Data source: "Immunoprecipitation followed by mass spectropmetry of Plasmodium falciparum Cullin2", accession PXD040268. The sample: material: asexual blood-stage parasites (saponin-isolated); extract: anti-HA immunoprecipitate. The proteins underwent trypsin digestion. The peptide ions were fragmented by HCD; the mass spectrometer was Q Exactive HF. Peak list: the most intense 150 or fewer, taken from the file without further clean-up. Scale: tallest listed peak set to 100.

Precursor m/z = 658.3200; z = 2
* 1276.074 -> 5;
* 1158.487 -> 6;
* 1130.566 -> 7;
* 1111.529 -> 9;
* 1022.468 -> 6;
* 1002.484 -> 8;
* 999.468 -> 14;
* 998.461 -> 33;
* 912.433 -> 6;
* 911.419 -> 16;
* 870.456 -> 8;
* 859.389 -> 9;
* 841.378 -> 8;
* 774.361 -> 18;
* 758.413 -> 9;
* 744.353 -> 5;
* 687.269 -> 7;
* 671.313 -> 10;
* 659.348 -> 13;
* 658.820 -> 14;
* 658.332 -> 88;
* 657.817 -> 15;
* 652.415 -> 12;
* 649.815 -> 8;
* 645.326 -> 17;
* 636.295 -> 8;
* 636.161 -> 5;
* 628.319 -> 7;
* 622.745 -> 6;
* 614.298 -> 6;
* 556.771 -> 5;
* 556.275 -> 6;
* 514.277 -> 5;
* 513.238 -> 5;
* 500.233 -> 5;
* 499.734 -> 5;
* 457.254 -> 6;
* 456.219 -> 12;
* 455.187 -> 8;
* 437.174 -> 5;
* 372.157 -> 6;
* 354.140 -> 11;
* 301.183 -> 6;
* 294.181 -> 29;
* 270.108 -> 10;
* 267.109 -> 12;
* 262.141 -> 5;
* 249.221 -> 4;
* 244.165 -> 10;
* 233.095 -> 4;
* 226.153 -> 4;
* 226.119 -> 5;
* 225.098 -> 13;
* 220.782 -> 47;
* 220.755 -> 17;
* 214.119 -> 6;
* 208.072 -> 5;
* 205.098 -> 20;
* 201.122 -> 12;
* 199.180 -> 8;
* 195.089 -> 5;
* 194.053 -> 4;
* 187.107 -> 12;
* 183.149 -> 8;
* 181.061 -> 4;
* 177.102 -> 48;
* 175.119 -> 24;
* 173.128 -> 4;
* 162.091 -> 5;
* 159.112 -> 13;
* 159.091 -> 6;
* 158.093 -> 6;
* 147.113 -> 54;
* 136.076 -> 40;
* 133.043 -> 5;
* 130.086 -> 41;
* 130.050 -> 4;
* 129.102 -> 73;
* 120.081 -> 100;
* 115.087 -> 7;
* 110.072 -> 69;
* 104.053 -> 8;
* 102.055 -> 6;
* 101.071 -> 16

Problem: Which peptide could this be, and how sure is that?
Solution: GFISHETSYFK
Posterior probability: 0.99

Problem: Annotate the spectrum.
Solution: immonium E at 102.055 | immonium H at 110.072 | immonium F at 120.081 | y(1)-H2O at 129.102 | y(1)-NH3 at 130.086 | immonium Y at 136.076 | y(1) at 147.113 | int(IS-CO) at 173.128 | a(2) at 177.102 | int(IS) at 201.122 | b(2) at 205.098 | int(SH) at 225.098 | int(HE) at 267.109 | y(2) at 294.181 | int(SHE) at 354.140 | int(SHET) at 455.187 | y(7)++ at 456.219 | y(3) at 457.254 | y(8)++ at 499.734 | y(8)++ isotope at 500.233 | y(9)++ at 556.275 | y(5) at 645.326 | prec-NH3++ at 649.815 | b(6) at 671.313 | y(6) at 774.361 | b(8)-H2O at 841.378 | b(8) at 859.389 | y(7) at 911.419 | y(8) at 998.461 | y(8) isotope at 999.468 | b(9) at 1022.468 | y(9) at 1111.529

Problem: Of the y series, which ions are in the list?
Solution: y1, y2, y3, y5, y6, y7, y8 and y9.

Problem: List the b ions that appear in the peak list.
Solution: b2, b6, b8 and b9.